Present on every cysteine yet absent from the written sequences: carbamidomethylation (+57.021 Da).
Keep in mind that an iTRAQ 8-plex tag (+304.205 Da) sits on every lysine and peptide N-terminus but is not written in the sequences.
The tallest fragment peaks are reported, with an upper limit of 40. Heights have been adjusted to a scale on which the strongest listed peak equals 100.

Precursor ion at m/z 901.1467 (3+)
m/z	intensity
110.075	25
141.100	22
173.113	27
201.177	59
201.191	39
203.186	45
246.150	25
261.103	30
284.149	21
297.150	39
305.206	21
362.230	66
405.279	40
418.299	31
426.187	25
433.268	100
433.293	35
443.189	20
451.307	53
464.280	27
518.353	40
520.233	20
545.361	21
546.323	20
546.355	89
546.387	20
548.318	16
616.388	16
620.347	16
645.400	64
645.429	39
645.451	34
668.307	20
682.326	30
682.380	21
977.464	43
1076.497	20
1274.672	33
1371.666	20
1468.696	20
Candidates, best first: {"GAIVPAQEVPPPTVPM[Oxidation]DYSWAR": 0.60, "anything else": 0.40}
Observed mass: 2700.418 Da
Ions assigned: 246.150 -> y(2), 682.326 -> y(5), 362.230 -> b(1), 433.268 -> b(2), 546.355 -> b(3), 645.429 -> b(4), 1371.666 -> y(12)-CH4SO, 405.279 -> a(2), 518.353 -> a(3)

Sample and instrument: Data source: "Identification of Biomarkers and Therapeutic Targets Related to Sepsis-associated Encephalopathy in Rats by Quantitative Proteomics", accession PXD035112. The sample was prepared from Rattus norvegicus. Sample conditions: strain: Sprague-Dawley; material: whole brain tissue; time: 24 h after surgery; mixed groups: cecal ligation and puncture sepsis and sham surgery. Enzyme: trypsin. Instrument used: TripleTOF 5600.